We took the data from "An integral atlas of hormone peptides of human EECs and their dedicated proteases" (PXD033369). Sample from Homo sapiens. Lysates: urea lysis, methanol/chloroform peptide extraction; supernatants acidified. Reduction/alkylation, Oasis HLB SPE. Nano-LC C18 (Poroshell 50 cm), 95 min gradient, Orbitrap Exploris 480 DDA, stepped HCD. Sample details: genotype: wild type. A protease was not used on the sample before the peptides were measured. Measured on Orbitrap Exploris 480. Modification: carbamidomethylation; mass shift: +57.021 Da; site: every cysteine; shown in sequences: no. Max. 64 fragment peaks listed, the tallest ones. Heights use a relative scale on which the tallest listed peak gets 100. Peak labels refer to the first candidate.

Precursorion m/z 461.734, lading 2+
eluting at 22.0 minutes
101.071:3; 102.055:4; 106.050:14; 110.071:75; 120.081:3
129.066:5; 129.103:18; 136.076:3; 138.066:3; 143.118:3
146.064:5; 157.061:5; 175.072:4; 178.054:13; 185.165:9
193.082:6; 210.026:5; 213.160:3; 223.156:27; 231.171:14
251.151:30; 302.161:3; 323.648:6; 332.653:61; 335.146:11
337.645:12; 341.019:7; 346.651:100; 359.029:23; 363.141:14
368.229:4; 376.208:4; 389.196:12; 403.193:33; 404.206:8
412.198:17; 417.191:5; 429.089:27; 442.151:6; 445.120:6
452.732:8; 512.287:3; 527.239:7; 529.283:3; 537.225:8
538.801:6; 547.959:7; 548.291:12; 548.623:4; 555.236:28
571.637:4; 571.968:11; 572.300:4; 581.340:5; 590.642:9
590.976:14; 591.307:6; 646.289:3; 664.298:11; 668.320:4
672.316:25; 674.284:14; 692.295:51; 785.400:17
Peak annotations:
110.071,immonium H
213.160,y2-H2O
223.156,a2
231.171,y2
251.151,b2
337.645,b6-H2O++
346.651,b6++
368.229,y3
403.193,b7++
442.151,int CGSH
452.732,precursor-H2O++
512.287,y5
527.239,a5
537.225,b5-H2O
555.236,b5
664.298,a6
672.316,y6
674.284,b6-H2O
692.295,b6
785.400,y7
Candidates:
#1 HLCGSHLV (very high)
Molecular formula: C39H63N13O11S; Calculated mass: 921.4491 Da; Matched intensity: 55%; Bond coverage: 6 of 7